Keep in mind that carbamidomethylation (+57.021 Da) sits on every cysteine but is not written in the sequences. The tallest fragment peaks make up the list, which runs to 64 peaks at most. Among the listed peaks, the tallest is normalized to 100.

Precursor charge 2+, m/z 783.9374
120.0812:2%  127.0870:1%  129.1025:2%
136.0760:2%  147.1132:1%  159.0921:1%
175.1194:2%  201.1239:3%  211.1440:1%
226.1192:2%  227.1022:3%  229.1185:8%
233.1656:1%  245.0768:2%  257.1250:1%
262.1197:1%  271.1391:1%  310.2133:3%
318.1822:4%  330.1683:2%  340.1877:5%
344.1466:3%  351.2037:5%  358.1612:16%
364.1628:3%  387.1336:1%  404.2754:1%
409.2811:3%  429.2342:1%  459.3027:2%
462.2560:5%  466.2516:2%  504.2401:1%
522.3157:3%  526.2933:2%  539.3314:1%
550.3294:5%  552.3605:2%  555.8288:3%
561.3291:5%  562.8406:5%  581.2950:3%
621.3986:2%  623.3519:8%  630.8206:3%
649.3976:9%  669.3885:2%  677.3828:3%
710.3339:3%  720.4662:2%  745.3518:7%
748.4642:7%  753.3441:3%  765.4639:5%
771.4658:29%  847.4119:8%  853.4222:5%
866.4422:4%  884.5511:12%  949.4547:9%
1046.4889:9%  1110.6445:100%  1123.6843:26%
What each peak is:
147.1132: y1 +K
462.2560: y4 +VSE
561.3291: y5 +V
771.4658: y7 +PL
884.5511: y8 +L
1110.6445: y10 +PE
555.8288: y10^2
229.1185: b2 +ID
358.1612: b3 +E
129.1025: y1-H2O
201.1239: a2
330.1683: a3
211.1440: internal LP
227.1022: internal PE
245.0768: internal DE
310.2133: internal PLV
340.1877: internal PEL
344.1466: internal DEV
409.2811: internal PLVV
550.3294: internal PELPL
649.3976: internal PELPLV
ID: IDEVPELPLVVSEK
P(correct): 0.99
Modifications: none
Chemical formula: C71H119N15O24
Calculated monoisotopic mass: 1565.8552 Da
Precursor error: +3.2 ppm
Bond coverage: 8 of 13
Observed mass: 1565.860 Da
Order taken from the database: I1-D2, P5-E6, P8-L9, V11-E13

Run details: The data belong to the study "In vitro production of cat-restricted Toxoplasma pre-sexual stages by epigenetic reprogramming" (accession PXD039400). Species listed for the study: Homo sapiens and Toxoplasma gondii RH. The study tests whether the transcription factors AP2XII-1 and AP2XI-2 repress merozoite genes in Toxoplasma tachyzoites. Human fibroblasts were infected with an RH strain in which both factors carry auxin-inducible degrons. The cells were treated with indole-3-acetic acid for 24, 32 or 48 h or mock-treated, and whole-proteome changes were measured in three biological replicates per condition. Sample details: strain: RH AP2XII-1 mAID / AP2XI-2 mAID; material: infected human foreskin fibroblast cells; genotype: AP2XII-1 and AP2XI-2 conditional double knockdown (auxin-inducible degron); treatment: indole-3-acetic acid (AP2 depletion); time: 48 h; medium: DMEM with 10% fetal bovine serum. Proteolysis was carried out with trypsin. Instrument for these spectra: Q Exactive HF.